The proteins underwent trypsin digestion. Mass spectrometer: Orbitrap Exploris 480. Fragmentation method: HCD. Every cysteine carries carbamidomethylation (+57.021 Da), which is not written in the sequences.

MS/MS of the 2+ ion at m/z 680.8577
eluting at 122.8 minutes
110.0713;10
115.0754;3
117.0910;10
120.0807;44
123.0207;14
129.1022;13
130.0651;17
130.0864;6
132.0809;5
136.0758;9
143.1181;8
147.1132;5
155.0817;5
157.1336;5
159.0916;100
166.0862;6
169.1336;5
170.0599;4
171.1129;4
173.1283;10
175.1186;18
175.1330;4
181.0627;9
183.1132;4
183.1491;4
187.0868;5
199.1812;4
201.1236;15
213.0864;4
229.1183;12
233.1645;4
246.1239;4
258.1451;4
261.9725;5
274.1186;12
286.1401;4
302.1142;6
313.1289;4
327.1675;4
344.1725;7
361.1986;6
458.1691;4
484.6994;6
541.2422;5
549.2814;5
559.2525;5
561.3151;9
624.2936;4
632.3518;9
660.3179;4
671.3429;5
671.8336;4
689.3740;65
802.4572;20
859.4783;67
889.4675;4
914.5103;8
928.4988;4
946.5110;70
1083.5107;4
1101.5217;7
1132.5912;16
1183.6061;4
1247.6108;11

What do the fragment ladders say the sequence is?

For precursor m/z 680.8577 and charge 2+: neutral mass 1359.701 Da.

y ions in order from the C-terminus, measured from water plus a proton (19.018):
y1 175.1186: +156.1008 = R
y2 361.1986: +186.0800 = W
y4 561.3151: +200.1165 = a mass that would fit L/I + S, or T + V
y5 632.3518: +71.0367 = A
y6 689.3740: +57.0222 = G
y7 802.4572: +113.0832 = L/I
y8 859.4783: +57.0211 = G
y9 946.5110: +87.0327 = S
y10 1132.5912: +186.0802 = W
y11 1247.6108: +115.0196 = D
Intact peptide (MH+) less the final y ion: 113.10 = L/I

b ladder, starting at 1.007 for a proton, read from the N-terminus:
b2 229.1183: +228.1110 = a mass that would fit D + L/I, or E + V, or M + P
b ion 559.2525: +330.1342 = residues not identified by this step

Reading, N- to C-terminus: LDWSGLGA[200.1165]WR (unresolved stretches are given as masses). Each L may be isoleucine.

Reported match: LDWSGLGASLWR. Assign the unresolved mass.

200.1165: SL, 200.116 by calculation
Calculated mass 1359.694 Da; observed 1359.701 Da.

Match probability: 90%
Peak labels: 175.1186 -> y1+; 361.1986 -> y2+; 561.3151 -> y4+; 632.3518 -> y5+; 689.3740 -> y6+; 802.4572 -> y7+; 859.4783 -> y8+; 946.5110 -> y9+; 1132.5912 -> y10+; 1247.6108 -> y11+; 229.1183 -> b2+; 559.2525 -> b5+; 344.1725 -> y2-NH3+; 928.4988 -> y9-H2O+; 541.2422 -> b5-H2O+; 201.1236 -> a2+; 143.1181 -> int(GL-CO); 171.1129 -> int(GL); 246.1239 -> int(WS-CO); 258.1451 -> int(SGL); 274.1186 -> int(WS); 302.1142 -> int(DW); 159.0916 -> Imm-W